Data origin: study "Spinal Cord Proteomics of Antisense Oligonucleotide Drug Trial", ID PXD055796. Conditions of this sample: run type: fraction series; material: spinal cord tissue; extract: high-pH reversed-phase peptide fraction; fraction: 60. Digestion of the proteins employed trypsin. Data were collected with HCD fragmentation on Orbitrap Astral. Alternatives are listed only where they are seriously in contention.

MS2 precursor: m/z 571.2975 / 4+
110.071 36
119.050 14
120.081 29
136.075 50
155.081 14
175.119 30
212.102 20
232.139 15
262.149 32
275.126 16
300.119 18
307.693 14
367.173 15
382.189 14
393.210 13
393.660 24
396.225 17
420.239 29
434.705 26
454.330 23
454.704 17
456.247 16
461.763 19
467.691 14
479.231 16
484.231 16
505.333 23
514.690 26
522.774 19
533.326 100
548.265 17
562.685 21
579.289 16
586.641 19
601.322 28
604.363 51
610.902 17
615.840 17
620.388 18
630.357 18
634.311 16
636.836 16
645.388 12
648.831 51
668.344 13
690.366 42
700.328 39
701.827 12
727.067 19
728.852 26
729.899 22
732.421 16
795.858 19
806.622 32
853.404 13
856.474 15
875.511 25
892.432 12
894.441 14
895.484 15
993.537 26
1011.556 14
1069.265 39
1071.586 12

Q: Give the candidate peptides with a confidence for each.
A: [TMTpro]-DLAQYDAAHHEEFK[TMTpro]
Confidence in the match: very high
Not ruled out: none close

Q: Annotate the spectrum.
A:
imm H	110.07
imm F	120.08
imm Y	136.08
b1	420.24
a2	505.33
b2	533.33
y7 2+	601.32
b3	604.36
y8 2+	636.84
b4	732.42
y4	856.47
b5	895.48
y5	993.54

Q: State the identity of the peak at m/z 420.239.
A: m/z 420.239 is assigned as b1, that is, the first residue (D), charge 1+.

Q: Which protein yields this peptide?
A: Nucleobindin-1 (NUCB1, Q02818), residues 164 to 177.

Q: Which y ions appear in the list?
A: y4, y5, y7 and y8.